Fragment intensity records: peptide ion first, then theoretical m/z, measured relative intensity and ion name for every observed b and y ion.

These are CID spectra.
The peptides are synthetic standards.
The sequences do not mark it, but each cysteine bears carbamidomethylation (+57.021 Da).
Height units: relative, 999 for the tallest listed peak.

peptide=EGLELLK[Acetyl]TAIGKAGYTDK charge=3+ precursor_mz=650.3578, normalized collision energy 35
300.155 10 b3
363.187 20 y3
391.706 30 y7 2+
420.217 260 y8 2+
476.759 230 y9 2+
512.277 130 y10 2+
526.251 20 y4
542.282 20 b5
562.801 420 y11 2+
583.272 120 y5
584.335 20 b11 2+
654.309 40 y6
704.396 999 y13 2+
712.411 10 b14 2+
760.938 569 y14 2+
782.404 10 y7
825.472 320 b7
839.426 90 y8
882.001 40 y16 2+
910.512 20 y17 2+
952.510 30 y9
1023.547 40 y10

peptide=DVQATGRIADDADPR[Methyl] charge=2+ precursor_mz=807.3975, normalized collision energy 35
286.187 440 y2
472.251 10 y4
587.278 50 y5
749.884 30 y14 2+
1027.517 90 b10
1142.544 60 b11
1213.581 20 b12
1328.608 999 b13

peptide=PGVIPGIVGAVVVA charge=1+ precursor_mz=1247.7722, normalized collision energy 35
367.234 30 b4
521.308 30 b6
634.392 100 b7
733.461 220 b8
790.482 40 b9
861.519 250 b10
881.545 370 y10
960.588 669 b11
994.630 30 y11
1059.656 929 b12
1158.724 999 b13

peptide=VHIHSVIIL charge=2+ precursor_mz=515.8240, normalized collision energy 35
237.135 10 b2
245.186 100 y2
337.193 10 b6 2+
358.270 10 y3
393.735 260 b7 2+
450.277 999 b8 2+
457.338 10 y4
487.278 20 b4
673.378 60 b6
786.462 360 b7
794.513 20 y7
899.546 70 b8

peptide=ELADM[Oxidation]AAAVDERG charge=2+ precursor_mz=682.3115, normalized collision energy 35
232.140 30 y2
243.134 20 b2
314.171 20 b3
323.661 20 y6 2+
361.183 250 y3
429.198 20 b4
468.216 30 y9 2+
476.210 999 y4
525.730 50 y10 2+
561.248 130 y11 2+
575.278 509 y5
576.233 160 b5
617.790 100 y12 2+
644.796 190 b12 2+
646.315 759 y6
647.271 270 b6
717.353 430 y7
718.308 250 b7
788.390 300 y8
789.345 200 b8
888.413 290 b9
935.425 110 y9
1003.440 80 b10
1050.452 140 y10
1121.489 140 y11
1132.483 20 b11

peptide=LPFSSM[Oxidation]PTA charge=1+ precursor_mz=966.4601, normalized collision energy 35
288.155 60 y3
358.213 40 b3
435.191 80 y4
445.245 80 b4
522.223 30 y5
532.277 70 b5
609.255 60 y6
679.312 999 b6
756.323 110 y7
776.365 20 b7
853.376 150 y8
877.412 230 b8

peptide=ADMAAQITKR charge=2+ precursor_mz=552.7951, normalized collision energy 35
175.119 60 y1
187.071 10 b2
303.214 40 y2
318.112 80 b3
323.206 40 y5 2+
358.724 80 y6 2+
389.149 60 b4
394.243 120 y7 2+
404.262 160 y3
460.186 999 b5
465.739 20 b9 2+
517.346 340 y4
588.245 50 b6
645.404 320 y5
701.329 50 b7
716.441 440 y6
787.478 190 y7
802.376 20 b8
918.519 40 y8
930.471 20 b9

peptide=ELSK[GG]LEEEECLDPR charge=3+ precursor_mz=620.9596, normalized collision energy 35
243.134 30 b2
272.172 999 y2
330.166 70 b3
387.199 270 y3
395.182 50 y6 2+
459.703 50 y7 2+
500.283 230 y4
524.224 120 y8 2+
536.761 80 b8 2+
572.304 30 b4
588.745 220 y9 2+
601.283 70 b9 2+
645.288 240 y10 2+
660.313 310 y5
681.298 60 b10 2+
685.388 30 b5
737.840 60 b11 2+
766.357 60 y11 2+
789.356 120 y6
795.354 709 b12 2+
809.872 340 y12 2+
814.430 20 b6
918.399 30 y7
943.473 10 b7
1047.441 20 y8
1072.516 20 b8
1201.558 10 b9